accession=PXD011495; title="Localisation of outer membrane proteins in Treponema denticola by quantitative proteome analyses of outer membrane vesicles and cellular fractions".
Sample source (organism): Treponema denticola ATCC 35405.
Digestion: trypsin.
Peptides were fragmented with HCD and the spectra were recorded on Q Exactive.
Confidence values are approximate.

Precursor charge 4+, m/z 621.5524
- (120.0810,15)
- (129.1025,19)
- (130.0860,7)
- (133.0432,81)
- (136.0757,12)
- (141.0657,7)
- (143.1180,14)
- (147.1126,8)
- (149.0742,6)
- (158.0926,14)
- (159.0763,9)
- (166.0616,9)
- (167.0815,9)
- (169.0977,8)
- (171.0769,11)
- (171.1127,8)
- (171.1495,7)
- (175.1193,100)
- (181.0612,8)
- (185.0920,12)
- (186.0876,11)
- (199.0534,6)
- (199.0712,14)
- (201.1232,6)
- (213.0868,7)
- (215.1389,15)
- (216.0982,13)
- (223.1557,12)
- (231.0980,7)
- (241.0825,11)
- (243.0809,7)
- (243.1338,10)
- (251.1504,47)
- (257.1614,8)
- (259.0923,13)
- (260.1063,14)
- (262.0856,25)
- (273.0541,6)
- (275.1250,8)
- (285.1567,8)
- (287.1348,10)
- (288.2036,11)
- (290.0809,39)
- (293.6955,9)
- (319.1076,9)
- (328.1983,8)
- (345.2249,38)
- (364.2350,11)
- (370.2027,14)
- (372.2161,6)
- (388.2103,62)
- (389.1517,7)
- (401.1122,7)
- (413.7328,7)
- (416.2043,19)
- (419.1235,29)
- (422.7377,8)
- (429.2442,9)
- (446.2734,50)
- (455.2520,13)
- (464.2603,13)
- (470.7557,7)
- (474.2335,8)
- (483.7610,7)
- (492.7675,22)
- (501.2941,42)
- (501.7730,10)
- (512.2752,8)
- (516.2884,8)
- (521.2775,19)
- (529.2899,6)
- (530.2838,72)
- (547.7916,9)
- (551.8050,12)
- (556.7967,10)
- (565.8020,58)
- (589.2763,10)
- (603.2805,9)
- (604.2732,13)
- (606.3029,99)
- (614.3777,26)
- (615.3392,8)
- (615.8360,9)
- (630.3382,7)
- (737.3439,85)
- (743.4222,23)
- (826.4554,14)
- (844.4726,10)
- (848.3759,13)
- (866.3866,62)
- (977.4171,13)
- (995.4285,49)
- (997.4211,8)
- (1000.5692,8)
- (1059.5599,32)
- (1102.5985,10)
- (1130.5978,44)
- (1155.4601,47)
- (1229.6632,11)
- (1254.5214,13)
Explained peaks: [(175.1193, "y1 +R"), (288.2036, "y2 +I"), (345.2249, "y3 +G"), (446.2734, "y4 +T"), (606.3029, "y5 +C[Carbamidomethyl]"), (737.3439, "y6 +M"), (866.3866, "y7 +E"), (995.4285, "y8 +E"), (1155.4601, "y9 +C[Carbamidomethyl]"), (1254.5214, "y10 +V"), (251.1504, "b2 +IH"), (388.2103, "b3 +H"), (501.2941, "b4 +I"), (614.3777, "b5 +I"), (743.4222, "b6 +E"), (372.2161, "b6^2"), (844.4726, "b7 +T"), (422.7377, "b7^2"), (501.7730, "b9^2 +TG"), (1059.5599, "b10 +G"), (530.2838, "b10^2"), (1130.5978, "b11 +A"), (565.8020, "b11^2"), (1229.6632, "b12 +V"), (615.3392, "b12^2"), (158.0926, "y1-NH3"), (328.1983, "y3-NH3"), (429.2442, "y4-NH3"), (589.2763, "y5-NH3"), (848.3759, "y7-H2O"), (977.4171, "y8-H2O"), (370.2027, "b3-H2O"), (826.4554, "b7-H2O"), (413.7328, "b7-H2O^2"), (464.2603, "b8-H2O^2"), (492.7675, "b9-H2O^2"), (521.2775, "b10-H2O^2"), (556.7967, "b11-H2O^2"), (223.1557, "a2"), (1102.5985, "a11"), (141.0657, "int(TG-H2O)"), (143.1180, "int(AV-CO)"), (159.0763, "int(TG)"), (171.1127, "int(AV)"), (186.0876, "int(GGA)"), (213.0868, "int(ET-H2O)"), (215.1389, "int(IE-CO)"), (216.0982, "int(TGG)"), (231.0980, "int(ET)"), (241.0825, "int(EE-H2O)"), (243.1338, "int(IE)"), (259.0923, "int(EE)"), (260.1063, "int(VC[Carbamidomethyl])"), (262.0856, "int(C[Carbamidomethyl]T)"), (275.1250, "int(HH)"), (285.1567, "int(GGAV)"), (287.1348, "int(TGGA)"), (290.0809, "int(C[Carbamidomethyl]E)"), (319.1076, "int(C[Carbamidomethyl]TG)"), (364.2350, "int(HII)"), (389.1517, "int(VC[Carbamidomethyl]E)"), (401.1122, "int(C[Carbamidomethyl]EE-H2O)"), (419.1235, "int(C[Carbamidomethyl]EE)"), (133.0432, "immonium C(cam)"), (615.8360, "b12^2 iso1")]
Suggested sequence: IHHIIETTGGAVVC[Carbamidomethyl]EEMC[Carbamidomethyl]TGIR, 98%
Modified residues: carbamidomethylation on C14 and carbamidomethylation on C18
Chemical formula: C103H171N31O34S3
Theoretical neutral mass: 2482.1767 Da
Share of listed intensity explained: 83%
Bonds covered: 19 of 21
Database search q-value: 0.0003
Source protein: (R)-2-hydroxyglutaryl-CoA dehydratase, beta subunit, putative (TDE_0389, Q73QQ4)
Residues: 280-301
Protein's organism: Treponema denticola
Observed mass: 2482.180 Da
Order not shown by the fragments: I1-H2, T8-G9